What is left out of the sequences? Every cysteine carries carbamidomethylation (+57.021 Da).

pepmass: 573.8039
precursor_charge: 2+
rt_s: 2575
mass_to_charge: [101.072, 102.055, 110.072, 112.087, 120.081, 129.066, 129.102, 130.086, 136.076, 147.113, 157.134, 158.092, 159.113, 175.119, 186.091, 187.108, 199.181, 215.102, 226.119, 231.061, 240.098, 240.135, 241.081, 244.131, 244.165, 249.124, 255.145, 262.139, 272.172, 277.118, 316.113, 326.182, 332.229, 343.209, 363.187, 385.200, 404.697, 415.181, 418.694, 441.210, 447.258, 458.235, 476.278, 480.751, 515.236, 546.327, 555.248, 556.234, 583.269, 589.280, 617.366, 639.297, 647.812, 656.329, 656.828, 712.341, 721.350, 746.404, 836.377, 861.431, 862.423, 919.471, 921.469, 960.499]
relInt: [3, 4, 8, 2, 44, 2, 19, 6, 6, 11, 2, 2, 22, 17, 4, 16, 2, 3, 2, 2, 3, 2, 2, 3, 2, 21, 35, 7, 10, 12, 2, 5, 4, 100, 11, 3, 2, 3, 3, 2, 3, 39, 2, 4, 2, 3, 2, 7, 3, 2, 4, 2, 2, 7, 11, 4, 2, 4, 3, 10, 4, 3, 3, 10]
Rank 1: SVVDEAVDKGK
Estimated probability: 99%
Also possible: none
Modifications: none; Matched intensity: 23%; Cleavages seen: 8 of 10; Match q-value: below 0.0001; From protein: ENTH domain-containing protein (DPMN_167472, A0A9D4EZY4); Residues: 198-208; Order taken from the database: S1-V2, K9-G10
Annotation:
immonium E 102.055
y1-H2O 129.102
y1-NH3 130.086
y1 147.113
a2 159.113
b2 187.108
y3 332.229
y4 447.258
y9²⁺ 480.751
y5 546.327
b6-H2O 583.269
y6 617.366
y7 746.404
y8 861.431
y9 960.499

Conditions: The sample was taken from Dreissena rostriformis bugensis. Quagga mussels (Dreissena bugensis) were exposed for nine days to microplastic particles of polyamide, polyethylene terephthalate, polystyrene or polylactic acid, or to ground mussel shell as a natural particle control. Behaviour, antioxidant enzyme activity and the digestive gland proteome were compared between exposure groups. Conditions of this sample: material: digestive gland. Enzyme used for proteolysis: trypsin. Mass spectrometer: Q Exactive HF-X.